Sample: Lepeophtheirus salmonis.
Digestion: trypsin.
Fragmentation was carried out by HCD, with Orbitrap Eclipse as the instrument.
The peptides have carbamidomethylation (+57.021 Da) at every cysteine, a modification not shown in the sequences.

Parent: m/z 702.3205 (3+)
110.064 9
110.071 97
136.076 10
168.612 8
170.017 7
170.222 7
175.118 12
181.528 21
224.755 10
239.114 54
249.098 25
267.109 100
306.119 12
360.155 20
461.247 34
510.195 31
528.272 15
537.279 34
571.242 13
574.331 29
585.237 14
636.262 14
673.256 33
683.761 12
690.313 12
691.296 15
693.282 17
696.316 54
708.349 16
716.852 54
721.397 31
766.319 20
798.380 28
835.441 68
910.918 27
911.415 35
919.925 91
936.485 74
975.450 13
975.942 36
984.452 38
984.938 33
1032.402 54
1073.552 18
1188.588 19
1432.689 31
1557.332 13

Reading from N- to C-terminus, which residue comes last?
That is arginine (R).

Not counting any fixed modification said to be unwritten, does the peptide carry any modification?
Nope.

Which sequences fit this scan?
HEGGEYPFDHTNFIATNR - 99%

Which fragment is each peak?
175.12 y1; 461.25 y4; 574.33 y5; 721.40 y6; 835.44 y7; 936.49 y8; 1073.55 y9; 537.28 y9^2; 1188.59 y10; 1432.69 y12; 716.85 y12^2; 798.38 y13^2; 919.93 y16^2; 984.45 y17^2; 267.11 b2; 510.20 b5; 673.26 b6; 1032.40 b9; 585.24 b10^2; 766.32 b13^2; 528.27 y9-18^2; 708.35 y12-17^2; 910.92 y16-18^2; 911.42 y16-17^2; 975.45 y17-18^2; 975.94 y17-17^2; 249.10 b2-18; 306.12 b3-18; 239.11 a2; 696.32 p-18^3; 360.16 internal PFD; 110.07 immonium H; 136.08 immonium Y

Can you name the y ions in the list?
y1, y4, y5, y6, y7, y8, y9, y10, y12, y13, y16 and y17.

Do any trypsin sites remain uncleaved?
No, none.

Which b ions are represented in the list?
b2, b5, b6, b9, b10 and b13.

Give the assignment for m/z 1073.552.
The ion at m/z 1073.552 is y9, corresponding to the last 9 residues (HTNFIATNR), charge 1+.